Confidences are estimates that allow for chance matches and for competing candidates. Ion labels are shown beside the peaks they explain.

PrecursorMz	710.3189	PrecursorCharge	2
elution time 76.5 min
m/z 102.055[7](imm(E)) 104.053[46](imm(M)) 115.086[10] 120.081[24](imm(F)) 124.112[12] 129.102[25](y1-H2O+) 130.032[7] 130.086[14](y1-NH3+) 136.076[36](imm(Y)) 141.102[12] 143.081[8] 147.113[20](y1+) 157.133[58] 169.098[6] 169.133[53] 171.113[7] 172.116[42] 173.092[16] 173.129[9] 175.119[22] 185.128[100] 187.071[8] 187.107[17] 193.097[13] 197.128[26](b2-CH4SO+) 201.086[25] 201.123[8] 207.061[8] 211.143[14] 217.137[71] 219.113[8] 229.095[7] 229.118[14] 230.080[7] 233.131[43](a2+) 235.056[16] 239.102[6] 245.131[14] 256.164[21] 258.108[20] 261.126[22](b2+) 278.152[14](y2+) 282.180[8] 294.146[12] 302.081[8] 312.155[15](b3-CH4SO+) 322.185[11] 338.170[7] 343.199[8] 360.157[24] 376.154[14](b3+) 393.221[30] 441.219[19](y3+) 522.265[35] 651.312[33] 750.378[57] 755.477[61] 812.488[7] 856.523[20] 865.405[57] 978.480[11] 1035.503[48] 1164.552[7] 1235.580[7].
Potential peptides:
  M[Oxidation]LDVNNFEYMK (prob. 0.98)
Elemental formula: C62H94N14O20S2
Monoisotopic mass: 1418.6210 Da
Cleavages seen: 5 of 10
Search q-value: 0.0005
Protein match: DNA-directed RNA polymerase subunit beta' (rpoC, A0A0B6AHY8)
Taxon: Priestia megaterium
Neutral mass: 1418.623 Da
Residues the ladder does not order: M1-L2, V4-E8
Apparently also in the isolation window: IAAEGLDVEEAFR (2+, m/z 710.36): 175.119 y1+, 185.128 b2+, 256.164 b3+, 322.185 y2+, 522.265 y4+, 651.312 y5+, 750.378 y6+, 865.405 y7+, 1035.503 y9+, 1164.552 y10+

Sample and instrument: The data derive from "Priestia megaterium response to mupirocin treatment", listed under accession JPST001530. Species of origin: Priestia megaterium NBRC 15308 = ATCC 14581. The study examines the expression of two isoleucyl-tRNA synthetase genes (ileS1, constitutive; ileS2, stress-induced and conferring mupirocin resistance) in Priestia megaterium. Cells were grown under control conditions and with mupirocin, and their proteomes were analysed. The sample: strain: NBRC 15308 (ATCC 14581). The proteins were cleaved with trypsin. These spectra were measured on Q Exactive.